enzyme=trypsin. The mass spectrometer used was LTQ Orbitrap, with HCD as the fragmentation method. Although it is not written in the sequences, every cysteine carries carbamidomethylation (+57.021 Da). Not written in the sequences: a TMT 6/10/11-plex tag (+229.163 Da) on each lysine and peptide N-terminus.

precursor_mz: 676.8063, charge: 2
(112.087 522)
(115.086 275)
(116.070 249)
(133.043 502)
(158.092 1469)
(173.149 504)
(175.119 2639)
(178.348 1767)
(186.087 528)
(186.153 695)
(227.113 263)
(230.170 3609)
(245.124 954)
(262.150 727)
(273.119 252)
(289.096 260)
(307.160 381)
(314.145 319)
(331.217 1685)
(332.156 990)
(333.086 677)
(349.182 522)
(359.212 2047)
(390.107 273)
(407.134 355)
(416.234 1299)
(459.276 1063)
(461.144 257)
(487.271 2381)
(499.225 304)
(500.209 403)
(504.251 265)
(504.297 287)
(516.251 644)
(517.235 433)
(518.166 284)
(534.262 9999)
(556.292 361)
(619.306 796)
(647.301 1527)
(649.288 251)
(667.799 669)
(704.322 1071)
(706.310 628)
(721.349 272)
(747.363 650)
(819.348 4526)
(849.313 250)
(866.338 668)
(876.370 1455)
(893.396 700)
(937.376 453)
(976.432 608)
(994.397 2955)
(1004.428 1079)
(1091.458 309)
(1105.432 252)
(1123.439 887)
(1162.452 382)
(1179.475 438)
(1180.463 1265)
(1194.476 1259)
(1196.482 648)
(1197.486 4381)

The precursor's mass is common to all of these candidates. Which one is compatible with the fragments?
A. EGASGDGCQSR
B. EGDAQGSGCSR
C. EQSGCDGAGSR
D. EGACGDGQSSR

The answer is D.

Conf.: 99%
Ion assignments: imm(R-NH3) = 112.087, imm(C(cam)) = 133.043, y1-NH3 = 158.092, y1 = 175.119, internal GQ = 186.087, intact tag = 230.170, y2-NH3 = 245.124, y2 = 262.150, internal GQS = 273.119, internal GAC = 289.096, a1 = 331.217, y3-NH3 = 332.156, internal CGD = 333.086, y3 = 349.182, b1 = 359.212, internal CGDG = 390.107, b2 = 416.234, a3 = 459.276, b3 = 487.271, y5-H2O = 516.251, y5-NH3 = 517.235, y5 = 534.262, a4 = 619.306, b4 = 647.301, y6 = 649.288, p-H2O++ = 667.799, b5 = 704.322, y7 = 706.310, b6 = 819.348, y8-NH3 = 849.313, y8 = 866.338, b7 = 876.370, y9 = 937.376, a8 = 976.432, y10 = 994.397, b8 = 1004.428, b9 = 1091.458